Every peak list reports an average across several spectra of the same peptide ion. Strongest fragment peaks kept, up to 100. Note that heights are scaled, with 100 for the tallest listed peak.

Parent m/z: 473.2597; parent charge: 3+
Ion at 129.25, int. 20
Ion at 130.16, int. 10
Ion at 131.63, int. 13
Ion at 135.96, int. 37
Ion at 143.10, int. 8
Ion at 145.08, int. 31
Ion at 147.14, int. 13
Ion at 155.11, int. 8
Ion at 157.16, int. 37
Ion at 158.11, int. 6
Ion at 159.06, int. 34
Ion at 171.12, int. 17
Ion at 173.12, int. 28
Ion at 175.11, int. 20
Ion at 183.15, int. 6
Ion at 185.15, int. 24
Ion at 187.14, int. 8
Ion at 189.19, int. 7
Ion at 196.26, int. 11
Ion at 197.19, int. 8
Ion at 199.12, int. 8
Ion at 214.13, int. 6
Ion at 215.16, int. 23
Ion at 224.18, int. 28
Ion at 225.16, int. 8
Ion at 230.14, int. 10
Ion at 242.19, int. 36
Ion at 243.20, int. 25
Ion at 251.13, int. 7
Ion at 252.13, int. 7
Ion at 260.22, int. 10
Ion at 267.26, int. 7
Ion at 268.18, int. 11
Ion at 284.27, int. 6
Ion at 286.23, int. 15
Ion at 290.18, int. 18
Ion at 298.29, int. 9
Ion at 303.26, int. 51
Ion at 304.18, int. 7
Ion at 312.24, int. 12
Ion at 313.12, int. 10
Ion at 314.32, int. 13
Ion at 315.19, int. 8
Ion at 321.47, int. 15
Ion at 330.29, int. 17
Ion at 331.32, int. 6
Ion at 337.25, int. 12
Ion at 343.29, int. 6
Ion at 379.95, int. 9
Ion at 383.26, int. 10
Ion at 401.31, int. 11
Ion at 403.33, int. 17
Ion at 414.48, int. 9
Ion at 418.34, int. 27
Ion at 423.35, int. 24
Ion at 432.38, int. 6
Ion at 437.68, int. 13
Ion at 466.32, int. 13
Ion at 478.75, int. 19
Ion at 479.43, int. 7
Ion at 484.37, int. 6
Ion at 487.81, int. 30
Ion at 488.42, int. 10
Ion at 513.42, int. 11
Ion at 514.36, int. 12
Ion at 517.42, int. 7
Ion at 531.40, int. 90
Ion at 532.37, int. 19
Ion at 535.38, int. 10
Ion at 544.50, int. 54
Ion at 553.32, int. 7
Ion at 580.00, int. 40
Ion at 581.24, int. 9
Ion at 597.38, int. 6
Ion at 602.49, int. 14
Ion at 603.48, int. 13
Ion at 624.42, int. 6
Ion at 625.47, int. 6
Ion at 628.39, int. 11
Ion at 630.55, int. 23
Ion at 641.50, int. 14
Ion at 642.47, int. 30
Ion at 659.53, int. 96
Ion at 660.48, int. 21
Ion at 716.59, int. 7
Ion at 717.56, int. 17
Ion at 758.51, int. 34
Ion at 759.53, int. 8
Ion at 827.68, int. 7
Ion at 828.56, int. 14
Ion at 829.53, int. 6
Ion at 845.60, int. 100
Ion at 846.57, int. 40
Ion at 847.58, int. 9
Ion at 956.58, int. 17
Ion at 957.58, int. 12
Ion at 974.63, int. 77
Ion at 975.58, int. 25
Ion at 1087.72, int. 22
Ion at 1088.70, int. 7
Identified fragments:
y1 +K	147.14
y2 +R	303.26
y3 +D	418.34
y4 +L	531.40
y5 +Q	659.53
y6 +V	758.51
y6 2+	379.95
y7 +S	845.60
y7 2+	423.35
y8 +E	974.63
y8 2+	487.81
y9 +L	1087.72
y9 2+	544.50
y10 2+ +A	580.00
y11 2+ +T	630.55
b2 +AS	159.06
b3 +T	260.22
y2-NH3	286.23
y3-NH3	401.31
y4-H2O	513.42
y4-NH3	514.36
y5-H2O	641.50
y7-NH3	828.56
b3-H2O	242.19
y5-NH3 or b7-H2O	642.47
y4 13C	532.37
y7-NH3 13C	829.53
y7 13C	846.57
y8 13C	975.58
y9 13C	1088.70
Sequence: ASTALESVQLDRK
Assignment confidence: confident, 99%
Chemical formula: C59H104N18O22 | Monoisotopic mass: 1416.7573 Da | Intensity explained: 53% | Bonds covered: 11 of 12

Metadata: The analysed material came from Zea mays. Spectra were acquired by HCD fragmentation. Fragments were measured at unit resolution, so match them within 0.5 m/z.